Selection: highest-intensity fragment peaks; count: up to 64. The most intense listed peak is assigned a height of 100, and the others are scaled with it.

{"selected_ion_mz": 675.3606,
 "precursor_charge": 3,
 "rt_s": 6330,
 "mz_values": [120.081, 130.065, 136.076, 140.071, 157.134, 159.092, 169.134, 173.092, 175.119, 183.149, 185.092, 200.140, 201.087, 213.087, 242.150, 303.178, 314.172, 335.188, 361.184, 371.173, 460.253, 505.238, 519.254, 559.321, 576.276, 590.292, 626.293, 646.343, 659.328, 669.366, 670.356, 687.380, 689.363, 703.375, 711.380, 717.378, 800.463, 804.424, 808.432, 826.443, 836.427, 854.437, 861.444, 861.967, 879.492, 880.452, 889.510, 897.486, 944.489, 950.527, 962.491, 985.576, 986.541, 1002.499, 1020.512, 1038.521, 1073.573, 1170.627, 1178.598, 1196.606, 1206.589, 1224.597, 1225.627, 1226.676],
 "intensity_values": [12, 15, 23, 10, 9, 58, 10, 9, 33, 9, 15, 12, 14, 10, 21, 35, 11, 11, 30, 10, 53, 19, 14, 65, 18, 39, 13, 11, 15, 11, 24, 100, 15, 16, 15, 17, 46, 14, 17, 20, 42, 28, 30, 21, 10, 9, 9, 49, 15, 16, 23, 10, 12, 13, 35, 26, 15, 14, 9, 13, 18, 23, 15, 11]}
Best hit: ETAGERPIPSWLQVVGER (confidence 99%)
Modified residues: none | Matched intensity: 59% | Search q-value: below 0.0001 | Organism: Mycobacterium tuberculosis | Order not fixed by the main ion series: E1-T2, G4-I8, G16-E17
Identified fragments:
ion	m/z
imm(W)	159.092
TA internal	173.092
y1	175.119
PS internal	185.092
b2-H2O	213.087
y6-H2O(2+)	335.188
y3	361.184
PSW internal	371.173
y4	460.253
y5	559.321
b6-H2O	626.293
y6-NH3	670.356
y6	687.380
PSWLQV internal	711.380
y7	800.463
a8	826.443
b8-H2O	836.427
b8	854.437
y15(2+)	861.967
y16(2+)	897.486
y8	986.541
b10-H2O	1020.512
b10	1038.521
y9	1073.573
y10	1170.627
a11	1196.606
b11-H2O	1206.589
b11	1224.597
Looks chimeric with: LAGLQPVAEALTGTIATDQR, charge 3, m/z 675.70; its peaks: b3 242.150, y2 303.178, y4 519.254, y5 590.292, y6 703.375, y7 804.424, y8 861.444, b9 879.492, b10 950.527, y9 962.491

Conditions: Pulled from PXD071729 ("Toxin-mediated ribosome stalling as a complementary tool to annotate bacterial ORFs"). Sample from Mycobacterium tuberculosis H37Rv. Cultures induced with anhydrotetracycline 36 h, labelled with azidohomoalanine 12 h; newly synthesized proteins captured on alkyne click-chemistry resin, on-column trypsin digestion; label-free LC-MS/MS on Orbitrap Eclipse. Cleavage enzyme: trypsin. MS/MS acquired on Orbitrap Eclipse.